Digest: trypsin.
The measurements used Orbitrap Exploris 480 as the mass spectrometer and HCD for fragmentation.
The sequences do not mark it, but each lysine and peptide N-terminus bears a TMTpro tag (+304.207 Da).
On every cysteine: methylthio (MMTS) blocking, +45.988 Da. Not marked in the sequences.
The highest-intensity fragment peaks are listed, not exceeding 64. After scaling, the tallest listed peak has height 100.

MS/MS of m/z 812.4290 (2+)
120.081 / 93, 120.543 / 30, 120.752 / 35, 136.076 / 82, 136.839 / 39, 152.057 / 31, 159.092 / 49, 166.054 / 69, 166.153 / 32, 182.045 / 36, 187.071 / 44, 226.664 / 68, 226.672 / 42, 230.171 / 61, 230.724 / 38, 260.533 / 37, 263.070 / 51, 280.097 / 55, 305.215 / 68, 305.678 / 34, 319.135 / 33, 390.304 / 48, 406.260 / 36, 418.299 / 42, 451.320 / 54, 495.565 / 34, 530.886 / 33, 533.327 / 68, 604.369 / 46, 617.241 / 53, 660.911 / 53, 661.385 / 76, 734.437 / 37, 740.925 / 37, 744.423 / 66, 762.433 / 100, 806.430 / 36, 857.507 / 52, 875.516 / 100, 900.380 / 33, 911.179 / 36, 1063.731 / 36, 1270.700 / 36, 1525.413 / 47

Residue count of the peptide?
A total of 11 residues.

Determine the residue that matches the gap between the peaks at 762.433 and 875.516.
Observed difference: 113.083. Matching residue: leucine or isoleucine (L/I). Residue mass: 113.084.

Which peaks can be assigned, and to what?
y1 at 166.054, y2 at 280.097, b1 at 418.299, b2 at 533.327, b3 at 661.385, b4 at 762.433, b5 at 875.516, y2-NH3 at 263.070, b4-H2O at 744.423, b5-H2O at 857.507, a1 at 390.304, a4 at 734.437, tag ion at 305.215

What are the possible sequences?
LDQTLLELNNM[+15.9949]
Assignment confidence: 0.99
Other candidates: none close

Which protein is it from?
Isoform 2 of Tropomyosin alpha-1 chain (TPM1, P09493-2), residues 218 to 228; the same sequence is also encoded elsewhere (other genes: 1).

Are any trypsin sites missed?
No missed cleavages.